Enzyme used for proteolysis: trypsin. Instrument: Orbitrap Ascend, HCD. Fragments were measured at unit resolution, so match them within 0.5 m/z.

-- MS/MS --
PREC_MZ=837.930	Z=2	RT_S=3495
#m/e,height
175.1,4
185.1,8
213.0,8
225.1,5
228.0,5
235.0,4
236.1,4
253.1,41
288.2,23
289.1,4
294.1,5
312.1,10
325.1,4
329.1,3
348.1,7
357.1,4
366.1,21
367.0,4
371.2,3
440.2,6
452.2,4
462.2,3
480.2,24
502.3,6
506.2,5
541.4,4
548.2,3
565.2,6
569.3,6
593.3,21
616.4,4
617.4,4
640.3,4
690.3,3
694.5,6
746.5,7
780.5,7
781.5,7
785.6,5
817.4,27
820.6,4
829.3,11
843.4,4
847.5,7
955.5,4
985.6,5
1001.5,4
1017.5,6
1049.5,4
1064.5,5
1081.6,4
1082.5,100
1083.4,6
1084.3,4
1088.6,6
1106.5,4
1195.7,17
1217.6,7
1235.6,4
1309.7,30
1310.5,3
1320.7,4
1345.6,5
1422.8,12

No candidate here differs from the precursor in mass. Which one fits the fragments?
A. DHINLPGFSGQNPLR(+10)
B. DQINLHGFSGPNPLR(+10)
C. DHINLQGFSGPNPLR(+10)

Selected: A, DHINLPGFSGQNPLR(+10). The b and y ion matches total 16 for A, 4 for B and 12 for C.

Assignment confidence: 0.99
Ion assignments: y1 = 185.1; a2 = 225.1; b2-H2O = 235.0; b2 = 253.1; b3-H2O = 348.1; b3 = 366.1; b3 13C = 367.0; a4 = 452.2; b4-H2O = 462.2; b4 = 480.2; a5 = 565.2; b5 = 593.3; b6 = 690.3; y6 = 694.5; y14++ = 780.5; prec-H2O++ = 829.3; y9 = 985.6; y10-H2O = 1064.5; y10 = 1082.5; y10 13C = 1083.4; y11 = 1195.7; y12 = 1309.7; y12 13C = 1310.5; y13 = 1422.8